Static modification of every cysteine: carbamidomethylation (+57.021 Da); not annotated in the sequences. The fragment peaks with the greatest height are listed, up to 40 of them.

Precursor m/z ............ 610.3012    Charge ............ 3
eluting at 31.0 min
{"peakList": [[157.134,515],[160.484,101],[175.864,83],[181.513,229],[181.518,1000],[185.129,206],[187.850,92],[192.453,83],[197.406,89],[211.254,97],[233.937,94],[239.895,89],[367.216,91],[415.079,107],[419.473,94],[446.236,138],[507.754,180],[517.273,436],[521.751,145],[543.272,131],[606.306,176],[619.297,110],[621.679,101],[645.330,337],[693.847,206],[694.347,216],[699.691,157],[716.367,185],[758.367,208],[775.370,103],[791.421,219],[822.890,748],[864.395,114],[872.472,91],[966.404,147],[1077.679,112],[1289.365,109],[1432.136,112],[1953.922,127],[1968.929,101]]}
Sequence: ALEEWRGEAAAQAEAAR
Confidence: confident
Modifications: none
Precursor mass error: -2.5 ppm
Explained intensity: 43%
Backbone bonds with an ion: 8 of 16
From protein: Uncharacterized protein (CHLRE_18g749797v5, A0A2K3CNK3)
Location: 649-665
Protein's organism: Chlamydomonas reinhardtii
Order taken from the database: A1-L2, W5-A9, E14-R17
Peak annotations:
822.890	y(15)^2
157.134	a(2)
517.273	y(5)
645.330	y(6)
694.347	y(13)^2 iso1
758.367	y(14)^2
185.129	b(2)
693.847	y(13)^2
716.367	y(7)
521.751	b(9)^2
446.236	y(4)

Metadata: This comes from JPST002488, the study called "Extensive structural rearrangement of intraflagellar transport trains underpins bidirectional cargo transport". Biological source: Chlamydomonas reinhardtii. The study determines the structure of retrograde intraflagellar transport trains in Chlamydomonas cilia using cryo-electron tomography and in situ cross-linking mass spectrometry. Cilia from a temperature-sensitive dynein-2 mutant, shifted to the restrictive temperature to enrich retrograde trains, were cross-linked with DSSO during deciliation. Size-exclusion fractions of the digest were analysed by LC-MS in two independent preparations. Digestion of the proteins employed trypsin. MS used: Orbitrap Eclipse.